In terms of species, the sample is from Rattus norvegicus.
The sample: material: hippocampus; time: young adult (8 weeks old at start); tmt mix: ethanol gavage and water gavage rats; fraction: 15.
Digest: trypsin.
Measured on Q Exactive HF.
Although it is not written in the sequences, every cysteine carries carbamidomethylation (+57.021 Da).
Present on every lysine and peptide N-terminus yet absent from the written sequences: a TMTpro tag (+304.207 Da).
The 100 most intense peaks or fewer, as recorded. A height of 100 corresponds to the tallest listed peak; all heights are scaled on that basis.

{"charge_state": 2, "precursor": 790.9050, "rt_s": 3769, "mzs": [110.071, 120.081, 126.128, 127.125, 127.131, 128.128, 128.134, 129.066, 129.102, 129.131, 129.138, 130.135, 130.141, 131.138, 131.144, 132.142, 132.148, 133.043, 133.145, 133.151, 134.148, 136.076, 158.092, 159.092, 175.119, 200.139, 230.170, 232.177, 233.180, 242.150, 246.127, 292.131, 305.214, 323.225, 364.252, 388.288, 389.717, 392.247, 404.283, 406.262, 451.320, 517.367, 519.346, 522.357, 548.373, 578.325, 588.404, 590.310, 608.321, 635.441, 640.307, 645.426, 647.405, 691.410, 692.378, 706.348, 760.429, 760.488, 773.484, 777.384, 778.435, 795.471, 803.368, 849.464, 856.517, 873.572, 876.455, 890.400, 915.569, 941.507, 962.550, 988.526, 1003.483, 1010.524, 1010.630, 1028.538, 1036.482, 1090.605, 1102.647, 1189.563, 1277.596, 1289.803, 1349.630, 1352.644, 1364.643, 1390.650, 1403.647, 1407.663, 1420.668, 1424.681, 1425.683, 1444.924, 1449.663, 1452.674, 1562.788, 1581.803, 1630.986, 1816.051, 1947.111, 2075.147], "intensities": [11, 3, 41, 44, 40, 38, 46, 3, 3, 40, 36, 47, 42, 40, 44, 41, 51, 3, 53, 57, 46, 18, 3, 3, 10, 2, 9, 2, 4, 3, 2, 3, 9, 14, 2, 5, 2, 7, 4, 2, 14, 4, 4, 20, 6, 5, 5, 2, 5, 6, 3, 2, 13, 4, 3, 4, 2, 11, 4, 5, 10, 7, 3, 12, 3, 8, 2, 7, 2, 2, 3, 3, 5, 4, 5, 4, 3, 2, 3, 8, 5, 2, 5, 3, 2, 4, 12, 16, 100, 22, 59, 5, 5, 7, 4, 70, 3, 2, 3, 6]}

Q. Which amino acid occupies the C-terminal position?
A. Arginine, R.

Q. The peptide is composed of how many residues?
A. 10 residues.

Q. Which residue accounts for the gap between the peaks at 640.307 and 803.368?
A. Gap: 163.061 | Match: tyrosine (Y) | Residue mass: 163.063

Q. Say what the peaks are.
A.
175.119	y1 +R
640.307	y5
803.368	y6 +Y
890.400	y7 +S
1003.483	y8 +L
1189.563	y9 +W
392.247	b1 +S
578.325	b2 +W
691.410	b3 +L
778.435	b4 +S
941.507	b5 +Y
1028.538	b6 +S
158.092	y1-NH3
760.429	b4-H2O
1010.524	b6-H2O
364.252	a1
136.076	Y immonium
159.092	W immonium
305.214	whole tag
126.128	tag reporter
127.125	tag reporter
127.131	tag reporter
128.128	tag reporter
128.134	tag reporter
129.131	tag reporter
129.138	tag reporter
130.135	tag reporter
130.141	tag reporter
131.138	tag reporter
131.144	tag reporter
132.142	tag reporter
132.148	tag reporter
133.145	tag reporter
133.151	tag reporter
134.148	tag reporter

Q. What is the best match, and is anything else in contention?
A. SWLSYSYQSR
Probability: 99%
Probably co-isolated: VLAGQTLDINMAGEPKPNRPK/4 at m/z 791.21, with y1 451.320, b2 517.367, y2 548.373, b3 588.404, b4 645.426, b5 773.484, y5 915.569, b8 1102.647, y7 1444.924, y9 1630.986, y12 1947.111